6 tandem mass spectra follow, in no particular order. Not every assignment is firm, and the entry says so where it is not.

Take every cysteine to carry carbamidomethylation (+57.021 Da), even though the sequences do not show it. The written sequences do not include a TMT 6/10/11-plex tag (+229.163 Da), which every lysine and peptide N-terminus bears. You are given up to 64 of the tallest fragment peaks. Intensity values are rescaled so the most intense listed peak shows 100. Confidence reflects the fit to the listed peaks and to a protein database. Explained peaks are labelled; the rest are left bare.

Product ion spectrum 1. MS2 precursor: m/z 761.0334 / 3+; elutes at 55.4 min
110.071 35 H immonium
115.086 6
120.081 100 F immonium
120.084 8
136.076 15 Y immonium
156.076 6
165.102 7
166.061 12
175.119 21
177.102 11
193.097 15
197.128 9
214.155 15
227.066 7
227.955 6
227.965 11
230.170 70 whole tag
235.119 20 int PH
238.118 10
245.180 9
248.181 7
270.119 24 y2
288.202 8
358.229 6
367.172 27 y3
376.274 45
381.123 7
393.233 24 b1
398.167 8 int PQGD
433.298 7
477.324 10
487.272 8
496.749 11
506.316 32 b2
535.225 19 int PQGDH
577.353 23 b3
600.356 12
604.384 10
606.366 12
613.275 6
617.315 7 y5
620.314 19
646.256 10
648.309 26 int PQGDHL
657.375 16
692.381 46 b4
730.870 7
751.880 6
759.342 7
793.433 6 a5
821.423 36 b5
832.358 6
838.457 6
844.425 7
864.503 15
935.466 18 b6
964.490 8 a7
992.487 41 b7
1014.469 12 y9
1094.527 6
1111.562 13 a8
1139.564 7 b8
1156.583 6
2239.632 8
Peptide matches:
* YIADENGFQPQGDHLPHN, 99%
Formula: C98[13C]4H146N27[15N]O32
Theoretical neutral mass: 2280.0762 Da
Intensity explained: 59%
Taxon: Drosophila melanogaster

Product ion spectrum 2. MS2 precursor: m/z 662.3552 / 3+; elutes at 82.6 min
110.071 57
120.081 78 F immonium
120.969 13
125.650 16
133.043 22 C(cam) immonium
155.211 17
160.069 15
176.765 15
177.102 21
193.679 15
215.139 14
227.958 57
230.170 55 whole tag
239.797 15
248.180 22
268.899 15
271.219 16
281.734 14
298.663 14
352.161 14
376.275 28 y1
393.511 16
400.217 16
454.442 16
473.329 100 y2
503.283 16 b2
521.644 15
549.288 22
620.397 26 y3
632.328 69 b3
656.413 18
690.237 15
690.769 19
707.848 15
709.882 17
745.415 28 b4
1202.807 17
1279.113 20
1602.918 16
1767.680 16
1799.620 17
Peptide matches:
* CLEITNCFPFPK via the M+1 peak, 99%
Formula: C85[13C]8H144N18[15N]2O23S2
Theoretical neutral mass: 1983.0364 Da
Intensity explained: 41%
Taxon: Drosophila melanogaster

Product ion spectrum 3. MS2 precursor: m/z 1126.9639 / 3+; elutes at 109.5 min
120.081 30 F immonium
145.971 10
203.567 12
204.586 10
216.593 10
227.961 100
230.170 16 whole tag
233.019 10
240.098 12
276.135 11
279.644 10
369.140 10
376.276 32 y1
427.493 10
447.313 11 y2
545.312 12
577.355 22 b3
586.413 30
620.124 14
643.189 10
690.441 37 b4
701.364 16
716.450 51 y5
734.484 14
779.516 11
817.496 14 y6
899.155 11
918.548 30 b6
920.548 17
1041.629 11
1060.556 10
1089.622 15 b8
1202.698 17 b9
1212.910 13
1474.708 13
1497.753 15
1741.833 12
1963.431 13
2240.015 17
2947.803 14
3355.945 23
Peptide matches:
* SFLIVENGLFQEQQIIEQLTTPTAAK via the M+2 peak, 80%

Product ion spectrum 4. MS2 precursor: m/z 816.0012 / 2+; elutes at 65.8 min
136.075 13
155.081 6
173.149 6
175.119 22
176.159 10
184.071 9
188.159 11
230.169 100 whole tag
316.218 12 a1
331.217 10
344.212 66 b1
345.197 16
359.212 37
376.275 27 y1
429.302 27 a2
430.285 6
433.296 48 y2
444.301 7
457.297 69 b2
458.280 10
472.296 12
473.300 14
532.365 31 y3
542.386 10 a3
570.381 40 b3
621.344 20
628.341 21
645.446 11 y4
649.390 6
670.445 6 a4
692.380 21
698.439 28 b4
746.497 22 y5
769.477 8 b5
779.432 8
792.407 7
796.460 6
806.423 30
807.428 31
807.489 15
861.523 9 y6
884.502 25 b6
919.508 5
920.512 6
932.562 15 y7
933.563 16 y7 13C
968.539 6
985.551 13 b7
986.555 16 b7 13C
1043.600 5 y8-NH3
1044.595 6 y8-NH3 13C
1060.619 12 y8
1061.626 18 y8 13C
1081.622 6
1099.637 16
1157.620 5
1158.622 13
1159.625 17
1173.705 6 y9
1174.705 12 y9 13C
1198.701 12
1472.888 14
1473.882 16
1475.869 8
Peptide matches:
* NLIQADTIVGK via the M+1 peak, 99%
Formula: C67[13C]8H130N16[15N]2O21
Theoretical neutral mass: 1628.9867 Da
Intensity explained: 58%
Taxon: Drosophila melanogaster

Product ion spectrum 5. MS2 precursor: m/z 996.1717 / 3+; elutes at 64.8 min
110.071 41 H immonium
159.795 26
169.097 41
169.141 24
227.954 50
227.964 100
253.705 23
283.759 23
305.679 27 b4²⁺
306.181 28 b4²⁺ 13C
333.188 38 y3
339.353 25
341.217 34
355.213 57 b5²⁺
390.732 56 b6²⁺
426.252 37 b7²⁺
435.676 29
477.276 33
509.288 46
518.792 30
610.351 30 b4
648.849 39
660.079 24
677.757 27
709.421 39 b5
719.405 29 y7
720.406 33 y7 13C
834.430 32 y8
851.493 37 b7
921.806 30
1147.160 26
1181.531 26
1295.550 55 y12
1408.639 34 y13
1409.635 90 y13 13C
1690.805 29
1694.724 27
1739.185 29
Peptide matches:
* SVHGVAATTQNPAIIDCADDVVTSSAR via the M+2 peak, 75%
* SVHGVAATTQN(deam)PAIIDCADDVVTSSAR via the M+1 peak, 10%
The extra dalton could be deamidation or an isotope peak.

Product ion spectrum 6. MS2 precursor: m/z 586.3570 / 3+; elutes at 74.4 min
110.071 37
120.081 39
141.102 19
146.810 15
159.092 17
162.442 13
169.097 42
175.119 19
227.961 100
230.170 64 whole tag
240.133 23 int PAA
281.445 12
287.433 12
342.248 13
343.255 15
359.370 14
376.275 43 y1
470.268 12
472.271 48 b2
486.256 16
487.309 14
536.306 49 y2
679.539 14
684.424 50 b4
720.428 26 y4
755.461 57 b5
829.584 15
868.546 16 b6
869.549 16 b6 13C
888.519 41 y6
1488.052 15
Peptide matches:
* NQLVALPAALCK via the M+1 peak, 99%
Formula: C73[13C]8H140N18[15N]2O20S
Theoretical neutral mass: 1755.0483 Da
Intensity explained: 49%
Taxon: Drosophila melanogaster

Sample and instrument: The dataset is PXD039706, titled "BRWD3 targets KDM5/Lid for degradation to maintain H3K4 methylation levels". Sample organism: Drosophila melanogaster. The sample: material: embryos; time: 18-24 h after egg laying; extract: anti-HA immunoprecipitation; mixed conditions: BRWD3-HA IP and Oregon-R control IP, 3 replicates each. Proteins were digested with trypsin. The measurements used Orbitrap Fusion as the mass spectrometer and HCD for fragmentation.